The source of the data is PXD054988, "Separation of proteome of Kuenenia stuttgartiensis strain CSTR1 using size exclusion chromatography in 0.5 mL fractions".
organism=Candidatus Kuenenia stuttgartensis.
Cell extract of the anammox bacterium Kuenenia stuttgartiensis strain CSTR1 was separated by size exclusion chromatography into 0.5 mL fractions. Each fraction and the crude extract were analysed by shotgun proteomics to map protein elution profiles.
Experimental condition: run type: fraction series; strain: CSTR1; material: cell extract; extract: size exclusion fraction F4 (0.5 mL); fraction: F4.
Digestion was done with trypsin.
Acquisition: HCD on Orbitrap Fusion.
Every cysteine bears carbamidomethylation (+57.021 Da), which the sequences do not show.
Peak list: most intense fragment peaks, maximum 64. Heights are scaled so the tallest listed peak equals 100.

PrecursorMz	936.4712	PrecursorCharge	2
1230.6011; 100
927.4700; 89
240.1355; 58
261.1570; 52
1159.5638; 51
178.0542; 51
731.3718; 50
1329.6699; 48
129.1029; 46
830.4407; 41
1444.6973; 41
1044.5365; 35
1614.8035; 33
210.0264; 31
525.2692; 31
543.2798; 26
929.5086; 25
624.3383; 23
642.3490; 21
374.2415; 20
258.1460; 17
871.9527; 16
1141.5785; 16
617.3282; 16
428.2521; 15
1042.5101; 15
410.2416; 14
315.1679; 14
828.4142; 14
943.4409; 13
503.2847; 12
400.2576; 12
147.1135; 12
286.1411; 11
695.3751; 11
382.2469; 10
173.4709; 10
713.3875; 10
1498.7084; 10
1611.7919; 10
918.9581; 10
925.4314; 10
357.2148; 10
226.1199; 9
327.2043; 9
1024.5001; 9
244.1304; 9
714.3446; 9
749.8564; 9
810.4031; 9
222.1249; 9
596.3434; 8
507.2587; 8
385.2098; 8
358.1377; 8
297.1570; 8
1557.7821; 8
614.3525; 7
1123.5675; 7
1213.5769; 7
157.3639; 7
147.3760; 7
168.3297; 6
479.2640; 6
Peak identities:
y11: 1230.6011
precursor-18^2: 927.4700
b2-18: 240.1355
y2: 261.1570
y10: 1159.5638
y6: 731.3718
y12: 1329.6699
y1-18: 129.1029
y7: 830.4407
y13: 1444.6973
y9: 1044.5365
y15: 1614.8035
b5-18: 525.2692
b5: 543.2798
y8: 929.5086
b6-18: 624.3383
b6: 642.3490
y3: 374.2415
b2: 258.1460
y16^2: 871.9527
b11: 1141.5785
y5: 617.3282
b4: 428.2521
b10: 1042.5101
b4-18: 410.2416
b3: 315.1679
b8: 828.4142
b9: 943.4409
y4: 503.2847
a4: 400.2576
y1: 147.1135
int GLD: 286.1411
b7-18: 695.3751
b7: 713.3875
b14: 1498.7084
b15: 1611.7919
b9-18: 925.4314
y3-17: 357.2148
b10-18: 1024.5001
y2-17: 244.1304
y6-17: 714.3446
b14^2: 749.8564
b8-18: 810.4031
int GLDV: 385.2098
int NNE: 358.1377
b3-18: 297.1570
y14: 1557.7821
a6: 614.3525
b11-18: 1123.5675
y11-17: 1213.5769
Proposed sequence: EKGLDVADDVVNNEINK (near certain)
Chemical formula: C78H130N22O31
Theoretical neutral mass: 1870.9272 Da
Error: +0.3 ppm
Share of listed intensity explained: 86%
Backbone bonds with an ion: 16 of 16
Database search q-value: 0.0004
Neutral mass: 1870.928 Da
Order not shown by the fragments: none